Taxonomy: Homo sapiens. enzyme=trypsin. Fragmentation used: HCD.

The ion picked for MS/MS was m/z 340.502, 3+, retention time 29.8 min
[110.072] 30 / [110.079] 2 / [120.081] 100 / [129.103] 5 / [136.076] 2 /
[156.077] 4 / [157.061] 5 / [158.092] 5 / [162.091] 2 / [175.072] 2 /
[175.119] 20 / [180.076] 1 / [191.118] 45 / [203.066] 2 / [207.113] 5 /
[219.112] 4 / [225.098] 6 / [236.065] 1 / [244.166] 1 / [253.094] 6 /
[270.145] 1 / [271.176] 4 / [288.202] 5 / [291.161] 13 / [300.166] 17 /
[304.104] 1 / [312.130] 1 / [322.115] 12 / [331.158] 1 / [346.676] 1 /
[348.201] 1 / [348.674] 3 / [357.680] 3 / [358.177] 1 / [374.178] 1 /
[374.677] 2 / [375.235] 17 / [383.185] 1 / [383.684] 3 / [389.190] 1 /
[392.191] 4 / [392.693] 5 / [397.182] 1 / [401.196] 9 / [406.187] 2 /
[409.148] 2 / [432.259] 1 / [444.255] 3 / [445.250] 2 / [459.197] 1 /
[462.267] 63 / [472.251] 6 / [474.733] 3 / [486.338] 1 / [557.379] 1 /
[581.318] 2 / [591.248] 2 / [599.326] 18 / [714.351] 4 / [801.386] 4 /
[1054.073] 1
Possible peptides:
1. AFSDHSSLR: firm
Formula: C43H66N14O15; Intensity explained: 84%; Backbone bonds with an ion: 8 of 8; Protein's organism: Homo sapiens; Neutral mass: 1018.484 Da; Residues the ladder does not order: none
Explained peaks: y1 175.119, y2 288.202, y3 375.235, y4 462.267, y5 599.326, y5^2 300.166, y6 714.351, y6^2 357.680, y7 801.386, y7^2 401.196, y8^2 474.733, b2 219.112, y1-NH3 158.092, y2-NH3 271.176, y4-H2O 444.255, y5-H2O 581.318, y5-H2O^2 291.161, y6-H2O^2 348.674, y7-H2O^2 392.191, a2 191.118, int SS-H2O 157.061, int SS 175.072, int SD 203.066, int HS 225.098, int DH 253.094, int HSS 312.130, immonium H 110.072, immonium F 120.081